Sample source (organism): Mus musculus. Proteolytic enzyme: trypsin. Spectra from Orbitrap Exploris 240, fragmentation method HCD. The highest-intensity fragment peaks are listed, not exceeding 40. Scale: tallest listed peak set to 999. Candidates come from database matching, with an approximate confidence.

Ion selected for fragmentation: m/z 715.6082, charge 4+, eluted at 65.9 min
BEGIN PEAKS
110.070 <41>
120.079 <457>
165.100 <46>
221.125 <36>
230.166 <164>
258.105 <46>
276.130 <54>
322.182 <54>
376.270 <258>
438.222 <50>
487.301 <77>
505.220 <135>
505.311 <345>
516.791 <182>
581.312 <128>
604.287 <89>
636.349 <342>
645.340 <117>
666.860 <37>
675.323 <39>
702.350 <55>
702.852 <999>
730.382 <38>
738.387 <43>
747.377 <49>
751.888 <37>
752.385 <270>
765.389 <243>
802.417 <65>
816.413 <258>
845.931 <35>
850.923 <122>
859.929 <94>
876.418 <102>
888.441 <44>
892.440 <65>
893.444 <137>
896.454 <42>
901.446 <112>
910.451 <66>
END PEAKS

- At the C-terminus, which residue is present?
  Lysine (K)

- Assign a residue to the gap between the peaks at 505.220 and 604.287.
  Gap 99.067: valine (V), residue mass 99.068.

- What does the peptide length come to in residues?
  Residues: 18.

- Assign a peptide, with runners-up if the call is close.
  (tmt)-C(cam)DVAK(tmt)EQDVQSTFQEMEK(tmt)
Match probability: 99%

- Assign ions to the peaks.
  120.079 [imm. F], 230.166 [cleaved tag], 258.105 [internal EQ], 276.130 [internal FQ], 376.270 [y1], 438.222 [y5-H2O++], 487.301 [y2-H2O], 505.220 [b2], 505.311 [y2], 516.791 [b5++], 581.312 [b6++], 604.287 [b3], 636.349 [y3], 645.340 [b7++], 675.323 [b4], 702.852 [b8++], 730.382 [internal K(tmt)EQD], 747.377 [y4-H2O], 752.385 [b9++], 765.389 [y4], 816.413 [b10++], 850.923 [b11-H2O++], 859.929 [b11++], 876.418 [y5-NH3], 893.444 [y5], 901.446 [b12-H2O++], 910.451 [b12++]